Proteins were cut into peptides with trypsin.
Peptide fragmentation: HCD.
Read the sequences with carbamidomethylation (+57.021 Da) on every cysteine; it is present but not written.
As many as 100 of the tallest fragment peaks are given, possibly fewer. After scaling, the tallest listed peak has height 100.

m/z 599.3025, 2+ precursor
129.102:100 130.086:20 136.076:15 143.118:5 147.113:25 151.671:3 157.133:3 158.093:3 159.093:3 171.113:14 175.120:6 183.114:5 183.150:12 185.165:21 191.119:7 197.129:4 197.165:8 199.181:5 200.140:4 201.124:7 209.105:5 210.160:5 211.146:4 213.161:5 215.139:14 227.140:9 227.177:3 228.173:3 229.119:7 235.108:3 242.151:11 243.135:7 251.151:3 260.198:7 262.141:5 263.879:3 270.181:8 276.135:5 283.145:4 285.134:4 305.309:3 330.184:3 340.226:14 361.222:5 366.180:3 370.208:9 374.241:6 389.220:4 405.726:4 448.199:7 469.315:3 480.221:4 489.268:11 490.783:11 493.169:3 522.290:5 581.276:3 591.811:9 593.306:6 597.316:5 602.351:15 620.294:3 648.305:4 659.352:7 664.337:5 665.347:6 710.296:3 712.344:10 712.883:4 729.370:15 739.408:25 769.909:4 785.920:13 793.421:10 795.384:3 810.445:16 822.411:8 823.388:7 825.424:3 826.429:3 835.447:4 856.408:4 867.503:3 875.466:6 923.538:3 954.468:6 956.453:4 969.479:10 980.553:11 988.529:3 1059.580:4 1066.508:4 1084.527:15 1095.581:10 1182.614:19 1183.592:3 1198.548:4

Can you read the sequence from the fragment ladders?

The precursor m/z of 599.3025 at charge 2+ translates to a neutral mass of 1196.590 Da.

In the y series, reading runs from the C-terminus and begins at water plus a proton (19.018):
y1 147.113: +128.095 = K
y2 262.141: +115.028 = D
y4 522.290: +260.149 = a gap that could be F + L/I
y5 659.352: +137.062 = H
y6 822.411: +163.059 = Y
y7 969.479: +147.068 = F
Step from the final y ion to the whole peptide (MH+): 228.12 = a gap that could be D + L/I, or E + V

From the N-terminus, the b series, with one proton (1.007) as its origin:
b2 229.119: +228.112 = a gap that could be D + L/I, or E + V, or M + P
b? 823.388: +594.269 = a stretch that the mass alone does not identify
End of the b ladder to MH+ - H2O: 356.20 = a stretch that the mass alone does not identify

The complement of y 522.290 lies 147.07 from b 823.388: F
The complement of y 262.141 lies 113.08 from b 823.388: L/I

Putting the steps together: [228.112]FYHFLDK. This is not a full sequence. L stands for leucine or isoleucine, which have the same mass.

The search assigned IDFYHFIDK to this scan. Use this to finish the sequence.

ID accounts for the 228.112 gap (calc. 228.111).
Whole peptide: calculated 1196.587 Da, measured 1196.590.

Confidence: high
Assignments: 147.113 -> y1+, 262.141 -> y2+, 522.290 -> y4+, 659.352 -> y5+, 330.184 -> y5++, 822.411 -> y6+, 969.479 -> y7+, 1084.527 -> y8+, 229.119 -> b2+, 823.388 -> b6+, 129.102 -> y1-H2O+, 130.086 -> y1-NH3+, 1066.508 -> y8-H2O+, 201.124 -> a2+, 795.384 -> a6+, 136.076 -> imm(Y)